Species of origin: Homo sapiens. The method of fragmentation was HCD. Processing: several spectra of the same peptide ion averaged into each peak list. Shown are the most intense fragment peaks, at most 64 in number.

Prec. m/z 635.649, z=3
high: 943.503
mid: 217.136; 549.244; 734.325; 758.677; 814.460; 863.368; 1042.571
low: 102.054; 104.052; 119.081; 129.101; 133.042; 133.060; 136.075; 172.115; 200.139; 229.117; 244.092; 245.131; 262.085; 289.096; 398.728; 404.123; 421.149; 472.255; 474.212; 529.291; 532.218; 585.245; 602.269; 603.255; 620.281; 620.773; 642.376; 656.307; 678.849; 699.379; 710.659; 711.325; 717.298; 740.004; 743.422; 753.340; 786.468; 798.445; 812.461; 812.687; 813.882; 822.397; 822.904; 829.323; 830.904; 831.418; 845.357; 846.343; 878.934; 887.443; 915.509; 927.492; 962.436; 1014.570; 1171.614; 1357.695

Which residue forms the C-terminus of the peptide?
The residue is asparagine (N).

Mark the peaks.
{"102.054": "E immonium", "104.052": "M immonium", "133.042": "C(cam) immonium", "133.060": "y1", "200.139": "int AK", "217.136": "a2", "229.117": "int EV", "244.092": "y2-NH3", "245.131": "b2", "289.096": "int C(cam)Q", "398.728": "b7-H2O^2", "404.123": "y3-NH3", "421.149": "y3", "472.255": "b8^2", "474.212": "int NAKC(cam)", "529.291": "b4", "532.218": "y4-NH3", "549.244": "y4", "603.255": "y5-NH3", "620.281": "y5", "642.376": "b5", "678.849": "b12^2", "717.298": "y6-NH3", "734.325": "y6", "743.422": "b6", "786.468": "a7", "814.460": "b7", "822.397": "y14-NH3^2", "822.904": "y14-NH3^2+i", "830.904": "y14^2", "831.418": "y14^2+i", "845.357": "y7-H2O", "846.343": "y7-NH3", "863.368": "y7", "878.934": "y15-NH3^2", "887.443": "y15^2", "915.509": "a8", "943.503": "b8", "962.436": "y8", "1014.570": "a9", "1042.571": "b9", "1171.614": "b10"}

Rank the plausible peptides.
MIQRLTAEVENAKC(cam)QN, confident

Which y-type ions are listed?
y1, y3, y4, y5, y6, y7, y8, y14 and y15.

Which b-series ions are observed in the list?
b2, b4, b5, b6, b7, b8, b9, b10 and b12.

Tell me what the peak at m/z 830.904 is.
m/z 830.904 is identified as y14^2, representing the last 14 residues (QRLTAEVENAKCQN), charge 2+.